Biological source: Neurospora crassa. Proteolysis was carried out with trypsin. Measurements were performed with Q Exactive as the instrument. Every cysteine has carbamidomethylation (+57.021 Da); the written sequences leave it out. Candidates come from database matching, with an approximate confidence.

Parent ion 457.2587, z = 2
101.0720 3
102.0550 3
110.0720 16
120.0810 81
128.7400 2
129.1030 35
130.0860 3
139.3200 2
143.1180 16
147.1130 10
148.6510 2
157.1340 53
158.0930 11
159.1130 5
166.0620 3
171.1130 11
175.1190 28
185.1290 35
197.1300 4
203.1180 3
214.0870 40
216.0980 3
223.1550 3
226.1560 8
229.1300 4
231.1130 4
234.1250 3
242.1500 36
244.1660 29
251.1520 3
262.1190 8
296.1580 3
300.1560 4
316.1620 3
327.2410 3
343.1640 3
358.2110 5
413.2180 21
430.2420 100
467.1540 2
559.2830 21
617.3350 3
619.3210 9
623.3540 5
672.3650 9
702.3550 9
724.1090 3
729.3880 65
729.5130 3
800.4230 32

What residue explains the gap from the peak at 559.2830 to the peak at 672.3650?
The peaks are 113.0820 apart, matching leucine or isoleucine (L/I) with residue mass 113.0841.

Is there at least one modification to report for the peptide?
Nope.

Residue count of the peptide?
A total of 9 residues.

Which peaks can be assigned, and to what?
102.0550 E immonium; 143.1180 internal GL-CO; 157.1340 a2; 158.0930 y1-NH3; 171.1130 internal GL; 175.1190 y1; 185.1290 b2; 229.1300 y2-NH3; 242.1500 b3; 300.1560 internal GLE; 316.1620 y3-NH3; 413.2180 y4-NH3; 430.2420 y4; 559.2830 y5; 672.3650 y6; 729.3880 y7; 800.4230 y8

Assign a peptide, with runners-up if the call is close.
LAGLEPSAR
Estimated confidence: confident, 99%

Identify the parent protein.
Hexose transporter HXT13 (NCU01633, Q1K4S3), residues 245 to 253.